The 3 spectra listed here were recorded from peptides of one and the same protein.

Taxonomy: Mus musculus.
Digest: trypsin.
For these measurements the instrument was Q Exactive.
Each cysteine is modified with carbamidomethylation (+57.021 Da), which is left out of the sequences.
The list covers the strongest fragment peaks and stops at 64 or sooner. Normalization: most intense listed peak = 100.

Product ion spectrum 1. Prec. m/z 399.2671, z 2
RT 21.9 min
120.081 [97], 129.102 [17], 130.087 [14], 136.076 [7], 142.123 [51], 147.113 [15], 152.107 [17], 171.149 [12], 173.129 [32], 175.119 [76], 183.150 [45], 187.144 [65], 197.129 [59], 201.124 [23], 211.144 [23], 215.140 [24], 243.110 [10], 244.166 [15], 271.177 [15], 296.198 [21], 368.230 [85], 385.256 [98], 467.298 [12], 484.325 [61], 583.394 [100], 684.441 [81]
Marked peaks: int TV-CO 173.129; y1 175.119; int PI-CO 183.150; a2 187.144; b2-H2O 197.129; int TV 201.124; int PI 211.144; b2 215.140; y2-NH3 271.177; b3-H2O 296.198; y3-NH3 368.230; y3 385.256; y4-NH3 467.298; y4 484.325; y5 583.394; y6 684.441
First choice: ITVVPIR (0.99)

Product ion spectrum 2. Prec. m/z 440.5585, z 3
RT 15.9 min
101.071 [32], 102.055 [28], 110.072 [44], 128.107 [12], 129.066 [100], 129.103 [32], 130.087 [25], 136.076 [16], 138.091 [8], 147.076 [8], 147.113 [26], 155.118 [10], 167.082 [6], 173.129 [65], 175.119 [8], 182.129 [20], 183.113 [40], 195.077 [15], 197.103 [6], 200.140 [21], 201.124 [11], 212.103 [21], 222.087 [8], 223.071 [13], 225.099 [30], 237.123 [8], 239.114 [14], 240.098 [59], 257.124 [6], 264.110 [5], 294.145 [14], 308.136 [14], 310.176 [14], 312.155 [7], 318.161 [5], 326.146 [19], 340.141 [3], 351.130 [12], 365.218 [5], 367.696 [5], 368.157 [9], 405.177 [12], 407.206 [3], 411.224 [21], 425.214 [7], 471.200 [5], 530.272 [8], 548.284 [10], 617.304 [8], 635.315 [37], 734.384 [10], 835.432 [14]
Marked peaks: imm(Q) 101.071; a1 102.055; imm(H) 110.072; y1-H2O 129.103; y1-NH3 130.087; imm(Y) 136.076; y2-NH3²⁺ 147.076; y1 147.113; b2-H2O 240.098; int SHT-H2O 308.136; y2 310.176; y5²⁺ 318.161; int SHT 326.146; y6²⁺ 367.696; b3-H2O 368.157; y3 411.224; int TVSH 425.214; y4-H2O 530.272; y4 548.284; y5-H2O 617.304; y5 635.315; y6 734.384; y7 835.432
First choice: EQQVTVSHTYK (0.99)

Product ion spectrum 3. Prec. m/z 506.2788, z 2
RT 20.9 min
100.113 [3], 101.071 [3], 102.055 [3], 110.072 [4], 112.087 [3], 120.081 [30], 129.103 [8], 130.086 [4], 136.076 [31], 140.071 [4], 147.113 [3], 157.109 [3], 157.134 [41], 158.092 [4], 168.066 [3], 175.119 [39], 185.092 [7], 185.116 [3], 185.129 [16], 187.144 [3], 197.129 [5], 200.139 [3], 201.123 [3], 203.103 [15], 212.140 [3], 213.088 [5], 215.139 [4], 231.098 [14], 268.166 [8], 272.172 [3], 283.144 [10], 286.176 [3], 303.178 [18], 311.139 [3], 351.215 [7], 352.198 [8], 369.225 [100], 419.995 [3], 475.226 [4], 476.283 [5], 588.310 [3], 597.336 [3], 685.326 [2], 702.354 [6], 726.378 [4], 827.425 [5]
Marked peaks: imm(E) 102.055; imm(R-NH3) 112.087; y1-H2O 157.109; a2 157.134; y1-NH3 158.092; y1 175.119; int DP-CO 185.092; b2 185.129; int LT-CO 187.144; int LT-H2O 197.129; int TE-CO 203.103; int DP 213.088; int LT 215.139; int TE 231.098; b3-H2O 268.166; y2 272.172; b3 286.176; y3-H2O 351.215; y3-NH3 352.198; y3 369.225; y5 597.336; y6 726.378; y7 827.425
First choice: ALTEIDPPR (0.99)

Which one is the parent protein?
Tenascin-N (Tnn, Q80Z71).